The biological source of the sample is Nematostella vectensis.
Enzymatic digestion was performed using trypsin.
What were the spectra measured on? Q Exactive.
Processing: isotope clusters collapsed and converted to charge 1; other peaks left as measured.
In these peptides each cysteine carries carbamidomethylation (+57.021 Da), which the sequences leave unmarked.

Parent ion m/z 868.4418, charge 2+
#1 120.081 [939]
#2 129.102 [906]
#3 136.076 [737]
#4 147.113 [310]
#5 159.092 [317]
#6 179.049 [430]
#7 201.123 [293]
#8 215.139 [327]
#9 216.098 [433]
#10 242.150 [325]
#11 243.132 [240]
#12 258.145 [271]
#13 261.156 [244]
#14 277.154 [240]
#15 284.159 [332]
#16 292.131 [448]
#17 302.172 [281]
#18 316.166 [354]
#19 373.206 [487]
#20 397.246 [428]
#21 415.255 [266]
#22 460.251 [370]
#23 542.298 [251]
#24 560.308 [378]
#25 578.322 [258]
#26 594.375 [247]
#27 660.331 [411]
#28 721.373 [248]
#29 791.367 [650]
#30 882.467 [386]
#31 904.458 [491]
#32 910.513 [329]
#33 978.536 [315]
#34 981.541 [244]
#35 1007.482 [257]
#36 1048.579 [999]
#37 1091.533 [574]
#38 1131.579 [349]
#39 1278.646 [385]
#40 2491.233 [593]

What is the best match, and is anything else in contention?
NTLEFNLIMAEGQQK 99%

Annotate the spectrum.
* 120.08 = F immonium
* 129.10 = y1-18
* 147.11 = y1
* 216.10 = b2
* 258.15 = y2-17
* 316.17 = int IMA
* 460.25 = y4
* 660.33 = y6
* 791.37 = y7
* 904.46 = y8
* 1131.58 = y10
* 1278.65 = y11

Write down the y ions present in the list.
y1, y4, y6, y7, y8, y10 and y11.